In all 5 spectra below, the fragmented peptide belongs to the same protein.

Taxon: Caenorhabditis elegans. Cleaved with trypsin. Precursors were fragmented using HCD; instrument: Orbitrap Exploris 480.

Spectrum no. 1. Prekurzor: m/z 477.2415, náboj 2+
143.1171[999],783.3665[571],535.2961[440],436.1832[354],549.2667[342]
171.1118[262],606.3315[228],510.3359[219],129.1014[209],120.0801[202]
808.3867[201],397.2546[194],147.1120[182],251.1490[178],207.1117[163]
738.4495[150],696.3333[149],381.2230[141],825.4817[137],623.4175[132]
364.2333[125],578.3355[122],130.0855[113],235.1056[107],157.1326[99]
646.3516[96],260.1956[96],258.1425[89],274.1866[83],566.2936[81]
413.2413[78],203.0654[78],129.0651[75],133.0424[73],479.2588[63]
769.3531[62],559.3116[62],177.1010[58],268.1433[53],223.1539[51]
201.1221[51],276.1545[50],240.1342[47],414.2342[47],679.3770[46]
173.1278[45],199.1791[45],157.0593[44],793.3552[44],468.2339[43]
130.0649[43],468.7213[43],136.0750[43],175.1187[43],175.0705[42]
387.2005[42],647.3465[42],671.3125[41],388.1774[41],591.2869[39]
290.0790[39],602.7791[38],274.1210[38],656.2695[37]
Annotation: 147.1120 (y1+ +K); 276.1545 (y2+ +E); 436.1832 (y3+ +C(+57.02)); 549.2667 (y4+ +I); 696.3333 (y5+ +F); 783.3665 (y6+ +S); 171.1118 (b2+ +GL); 258.1425 (b3+ +S); 129.1014 (y1-H2O+); 130.0855 (y1-NH3+); 240.1342 (b3-H2O+); 387.2005 (b4-H2O+); 143.1171 (a2+); 468.2339 (p-H2O++); 468.7213 (p-NH3++); 173.1278 (int LS-CO); 201.1221 (int LS); 207.1117 (int SF-CO); 235.1056 (int SF); 274.1210 (int IC(+57.02)); 290.0790 (int C(+57.02)E); 120.0801 (imm F); 133.0424 (imm C(cam))
Candidates: {"GLSFIC(+57.02)EK": "99%"}

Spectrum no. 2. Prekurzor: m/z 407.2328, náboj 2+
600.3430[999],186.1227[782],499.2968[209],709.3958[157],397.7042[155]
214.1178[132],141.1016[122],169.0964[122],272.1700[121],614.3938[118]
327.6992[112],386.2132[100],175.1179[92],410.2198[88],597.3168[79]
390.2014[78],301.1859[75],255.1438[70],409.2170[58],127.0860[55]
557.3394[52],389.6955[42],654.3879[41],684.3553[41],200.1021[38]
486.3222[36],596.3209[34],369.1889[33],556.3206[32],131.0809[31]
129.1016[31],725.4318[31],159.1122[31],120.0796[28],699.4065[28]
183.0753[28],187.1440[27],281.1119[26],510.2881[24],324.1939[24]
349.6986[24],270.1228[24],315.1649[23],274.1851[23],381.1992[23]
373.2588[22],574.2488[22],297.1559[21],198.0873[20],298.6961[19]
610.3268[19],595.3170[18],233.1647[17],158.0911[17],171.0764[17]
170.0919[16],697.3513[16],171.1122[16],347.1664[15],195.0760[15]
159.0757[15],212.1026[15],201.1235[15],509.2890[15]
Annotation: 175.1179 (y1+ +R); 272.1700 (y2+ +P); 386.2132 (y3+ +N); 499.2968 (y4+ +I); 600.3430 (y5+ +T); 699.4065 (y6+ +V); 214.1178 (b2+ +NV); 315.1649 (b3+ +T); 158.0911 (y1-NH3+); 255.1438 (y2-NH3+); 369.1889 (y3-NH3+); 297.1559 (b3-H2O+); 186.1227 (a2+); 201.1235 (int VT); 212.1026 (int NP)
Candidates: {"NVTINPR": "99%"}

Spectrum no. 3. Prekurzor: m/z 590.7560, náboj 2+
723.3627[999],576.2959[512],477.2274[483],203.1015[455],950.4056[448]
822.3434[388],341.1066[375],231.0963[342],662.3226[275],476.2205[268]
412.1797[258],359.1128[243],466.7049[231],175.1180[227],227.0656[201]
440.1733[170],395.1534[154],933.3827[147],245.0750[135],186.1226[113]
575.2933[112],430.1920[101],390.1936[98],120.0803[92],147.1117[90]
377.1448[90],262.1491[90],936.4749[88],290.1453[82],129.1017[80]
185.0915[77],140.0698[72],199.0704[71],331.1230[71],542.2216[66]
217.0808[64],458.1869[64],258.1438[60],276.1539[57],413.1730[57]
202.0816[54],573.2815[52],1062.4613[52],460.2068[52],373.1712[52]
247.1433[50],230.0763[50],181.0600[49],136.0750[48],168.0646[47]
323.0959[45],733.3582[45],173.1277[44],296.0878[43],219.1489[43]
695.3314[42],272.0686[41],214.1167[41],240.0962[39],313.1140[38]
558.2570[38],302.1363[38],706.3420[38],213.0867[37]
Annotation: 175.1180 (y1+ +R); 290.1453 (y2+ +D); 476.2205 (y3+ +W); 575.2933 (y4+ +V); 662.3226 (y5+ +S); 822.3434 (y6+ +C(+57.02)); 950.4056 (y7+ +Q); 231.0963 (b2+ +TE); 558.2570 (y4-NH3+); 933.3827 (y7-NH3+); 466.7049 (y7-H2O++); 213.0867 (b2-H2O+); 203.1015 (a2+)
Candidates: {"TEQC(+57.02)SVWDR": "99%"}

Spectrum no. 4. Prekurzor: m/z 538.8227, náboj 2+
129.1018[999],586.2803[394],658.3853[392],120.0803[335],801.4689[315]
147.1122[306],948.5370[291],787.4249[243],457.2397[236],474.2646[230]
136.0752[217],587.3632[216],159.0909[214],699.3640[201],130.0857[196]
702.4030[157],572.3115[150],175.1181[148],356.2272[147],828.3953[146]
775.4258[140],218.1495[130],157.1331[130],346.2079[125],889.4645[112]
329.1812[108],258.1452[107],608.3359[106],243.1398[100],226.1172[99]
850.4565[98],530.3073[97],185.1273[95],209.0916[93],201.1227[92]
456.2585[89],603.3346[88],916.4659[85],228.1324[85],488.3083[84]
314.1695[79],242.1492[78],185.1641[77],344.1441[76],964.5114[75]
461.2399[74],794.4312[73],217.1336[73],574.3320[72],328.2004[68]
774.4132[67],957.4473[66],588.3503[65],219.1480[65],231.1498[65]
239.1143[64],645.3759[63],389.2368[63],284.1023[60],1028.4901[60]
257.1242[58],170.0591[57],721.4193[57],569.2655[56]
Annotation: 147.1122 (y1+ +K); 389.2368 (y3+ +LE); 488.3083 (y4+ +V); 603.3346 (y5+ +D); 702.4030 (y6+ +V); 801.4689 (y7+ +V); 948.5370 (y8+ +F); 129.1018 (y1-H2O+); 130.0857 (y1-NH3+); 258.1452 (y2-H2O+); 572.3115 (b5-NH3+); 530.3073 (p-NH3++); 314.1695 (int VVD); 461.2399 (int FVVD); 120.0803 (imm F)
Candidates: {"KFVVDVLEK": "99%"}

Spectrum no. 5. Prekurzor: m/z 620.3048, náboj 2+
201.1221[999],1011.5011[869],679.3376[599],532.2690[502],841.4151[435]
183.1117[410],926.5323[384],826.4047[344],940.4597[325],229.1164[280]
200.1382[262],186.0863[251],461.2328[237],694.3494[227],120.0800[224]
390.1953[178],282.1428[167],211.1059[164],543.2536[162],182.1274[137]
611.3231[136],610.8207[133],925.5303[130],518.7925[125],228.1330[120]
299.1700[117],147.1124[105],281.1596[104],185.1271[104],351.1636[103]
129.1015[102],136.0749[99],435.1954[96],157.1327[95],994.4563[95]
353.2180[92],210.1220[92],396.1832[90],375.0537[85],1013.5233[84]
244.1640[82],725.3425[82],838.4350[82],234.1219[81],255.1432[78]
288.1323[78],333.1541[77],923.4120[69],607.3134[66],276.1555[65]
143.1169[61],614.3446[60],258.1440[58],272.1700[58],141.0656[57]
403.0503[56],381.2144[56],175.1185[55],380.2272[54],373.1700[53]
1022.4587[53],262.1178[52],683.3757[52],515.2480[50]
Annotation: 147.1124 (y1+ +K); 276.1555 (y2+ +E); 390.1953 (y3+ +N); 461.2328 (y4+ +A); 532.2690 (y5+ +A); 679.3376 (y6+ +F); 826.4047 (y7+ +F); 940.4597 (y8+ +N); 229.1164 (b2+ +EV); 129.1015 (y1-H2O+); 258.1440 (y2-H2O+); 373.1700 (y3-NH3+); 515.2480 (y5-NH3+); 923.4120 (y8-NH3+); 994.4563 (y9-NH3+); 211.1059 (b2-H2O+); 282.1428 (b3-H2O+); 396.1832 (b4-H2O+); 543.2536 (b5-H2O+); 201.1221 (a2+); 186.0863 (int AN); 234.1219 (int NF-CO); 262.1178 (int NF); 333.1541 (int ANF); 120.0800 (imm F)
Candidates: {"EVANFFAANEK": "99%"}

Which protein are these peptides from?
3'-5' exonuclease domain-containing protein (CELE_Y57A10A.13, Q9NA69).

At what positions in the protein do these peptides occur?
EVANFFAANEK (24-34), NVTINPR (153-159), KFVVDVLEK (373-381), GLSFICEK (628-635), TEQCSVWDR (644-652).

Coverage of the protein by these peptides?
They cover 44 of 710 residues (6%).